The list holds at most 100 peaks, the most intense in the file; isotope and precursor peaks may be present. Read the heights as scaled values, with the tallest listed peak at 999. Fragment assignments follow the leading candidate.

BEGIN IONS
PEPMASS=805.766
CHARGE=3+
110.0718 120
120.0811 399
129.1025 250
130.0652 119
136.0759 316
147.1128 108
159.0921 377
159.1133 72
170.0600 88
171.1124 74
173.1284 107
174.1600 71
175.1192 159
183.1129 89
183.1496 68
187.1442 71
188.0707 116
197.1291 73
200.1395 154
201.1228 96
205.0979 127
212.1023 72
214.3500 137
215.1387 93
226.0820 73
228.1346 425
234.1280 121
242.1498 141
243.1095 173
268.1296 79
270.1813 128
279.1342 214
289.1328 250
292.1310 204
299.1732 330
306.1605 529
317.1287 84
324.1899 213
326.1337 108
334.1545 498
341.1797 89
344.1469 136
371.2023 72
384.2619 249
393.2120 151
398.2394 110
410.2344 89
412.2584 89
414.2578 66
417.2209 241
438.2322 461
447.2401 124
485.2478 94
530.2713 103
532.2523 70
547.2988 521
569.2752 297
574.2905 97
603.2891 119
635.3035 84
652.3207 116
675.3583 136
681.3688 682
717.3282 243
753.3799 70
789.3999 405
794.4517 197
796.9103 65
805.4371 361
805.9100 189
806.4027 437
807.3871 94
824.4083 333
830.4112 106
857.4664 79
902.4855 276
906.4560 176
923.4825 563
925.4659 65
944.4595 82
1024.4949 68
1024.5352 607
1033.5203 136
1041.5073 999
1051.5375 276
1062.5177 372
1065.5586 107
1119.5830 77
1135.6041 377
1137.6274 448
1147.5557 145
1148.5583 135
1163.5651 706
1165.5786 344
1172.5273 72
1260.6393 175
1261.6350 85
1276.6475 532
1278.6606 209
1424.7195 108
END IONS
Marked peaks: 147.11 [y1 +K]; 371.20 [y3 +SH]; 485.25 [y4 +N]; 681.37 [y6 +PV]; 794.45 [y7 +L]; 1024.54 [y9 +TE]; 1137.63 [y10 +I]; 652.32 [b6]; 753.38 [b7 +T]; 824.41 [b8 +A]; 923.48 [b9 +V]; 1051.54 [b10 +Q]; 1165.58 [b11 +N]; 1278.66 [b12 +I]; 129.10 [y1-H2O]; 1135.60 [y21-NH3++]; 635.30 [b6-NH3]; 807.39 [b8-NH3]; 906.46 [b9-NH3]; 1033.52 [b10-H2O]; 1147.56 [b11-H2O]; 574.29 [b11-H2O++]; 1260.64 [b12-H2O]; 299.17 [int. AVQ]; 110.07 [Imm-H]; 1148.56 [b11-H2O 13C]; 1261.64 [b12-H2O 13C]
Peptide: QCGHLITAVQNIITELPVNSHK
P(correct): 99%
Monoisotopic mass: 2414.2740 Da
Intensity explained: 30%
Backbone bonds with an ion: 13 of 21
Organism: Mus musculus
Measured neutral mass: 2414.276 Da
Order taken from the database: Q1-I6, T14-E15, P17-V18, S20-H21

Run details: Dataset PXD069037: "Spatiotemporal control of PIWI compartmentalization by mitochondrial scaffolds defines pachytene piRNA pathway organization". In terms of species, the sample is from Mus musculus. The sample: material: testis; genotype: wild type; time: adult; extract: immunoprecipitate. The enzyme used for digestion was trypsin. MS/MS acquired on Q Exactive. Note that fragments of known charge are reported as if singly charged.